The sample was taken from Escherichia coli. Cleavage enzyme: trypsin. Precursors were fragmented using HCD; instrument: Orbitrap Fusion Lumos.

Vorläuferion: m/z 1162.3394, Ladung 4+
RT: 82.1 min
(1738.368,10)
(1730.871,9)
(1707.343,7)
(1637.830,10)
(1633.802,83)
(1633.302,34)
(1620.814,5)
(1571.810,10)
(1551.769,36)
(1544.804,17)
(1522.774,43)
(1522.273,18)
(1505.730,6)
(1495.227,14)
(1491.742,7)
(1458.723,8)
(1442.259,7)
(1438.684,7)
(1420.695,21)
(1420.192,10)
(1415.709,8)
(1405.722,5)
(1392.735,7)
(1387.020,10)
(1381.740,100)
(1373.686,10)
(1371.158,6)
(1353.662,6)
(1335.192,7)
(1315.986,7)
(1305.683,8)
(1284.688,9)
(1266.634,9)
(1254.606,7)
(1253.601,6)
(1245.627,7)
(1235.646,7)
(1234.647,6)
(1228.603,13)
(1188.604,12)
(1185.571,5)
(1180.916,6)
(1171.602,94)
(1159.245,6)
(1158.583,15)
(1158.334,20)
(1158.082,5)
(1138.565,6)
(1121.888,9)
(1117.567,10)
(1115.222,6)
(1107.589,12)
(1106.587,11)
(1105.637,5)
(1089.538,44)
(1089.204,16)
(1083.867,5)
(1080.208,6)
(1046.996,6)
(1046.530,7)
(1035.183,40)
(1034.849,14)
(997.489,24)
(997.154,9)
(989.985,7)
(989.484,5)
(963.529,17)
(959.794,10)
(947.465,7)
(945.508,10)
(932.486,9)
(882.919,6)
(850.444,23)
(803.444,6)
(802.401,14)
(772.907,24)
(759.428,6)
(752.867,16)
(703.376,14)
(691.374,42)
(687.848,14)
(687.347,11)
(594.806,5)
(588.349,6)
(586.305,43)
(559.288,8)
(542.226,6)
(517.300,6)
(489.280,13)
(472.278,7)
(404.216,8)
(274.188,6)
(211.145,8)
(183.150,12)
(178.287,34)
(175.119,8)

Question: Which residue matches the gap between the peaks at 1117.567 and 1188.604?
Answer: Between the peaks lies a gap of 71.037, matching alanine (A), for which the residue mass is 71.037.

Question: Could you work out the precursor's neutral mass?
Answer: The expression (m/z − 1.00728) × 4 evaluates to 4645.328 Da.

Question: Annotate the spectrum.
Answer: 1381.740: y11, 1171.602: y9, 1633.802: b27++ isotope, 1089.538: b27+++ isotope, 1522.774: y24++ isotope, 586.305: y9++, 691.374: y11++, 1035.183: b26+++ isotope, 1551.769: b26++, 1633.302: b27++, 997.489: b25+++ isotope, 772.907: y12++, 1158.334: p-NH3++++ isotope, 1522.273: y24++, 1544.804: y12, 1089.204: b27+++, 752.867: b13++, 1158.583: p-NH3++++ 2nd isotope, 802.401: b14++, 1495.227: b25++, 687.848: b12++ isotope, 1034.849: b26+++, 1228.603: b11-NH3, 1188.604: b10, 183.150: int(PL-CO), 687.347: b12++, 1738.368: b29++, 1117.567: b9, 1373.686: b12, 945.508: y7, 1571.810: y25++, 997.154: b25+++, 1284.688: y10, 932.486: b7, 404.216: y3, 559.288: b9++, 211.145: int(PL), 1245.627: b11, 989.985: b17++ isotope, 1335.192: y21++, 1046.530: b8, 1442.259: y23++, 1438.684: b24++, 1253.601: b21++, 803.444: b6, 1046.996: b18++, 517.300: y4, 759.428: y6, 542.226: int(PEWE), 1159.245: b29+++, 989.484: b17++, 594.806: b10++, 1158.082: p-NH3++++

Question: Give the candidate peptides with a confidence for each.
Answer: YREQLLENAAGQMVC[Carbamidomethyl]TIDIYHPC[Carbamidomethyl]LLLYPLPEWEIIEQK (confident)

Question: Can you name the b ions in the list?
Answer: b6, b7, b8, b9, b10, b11, b12, b13, b14, b17, b18, b21, b24, b25, b26, b27 and b29.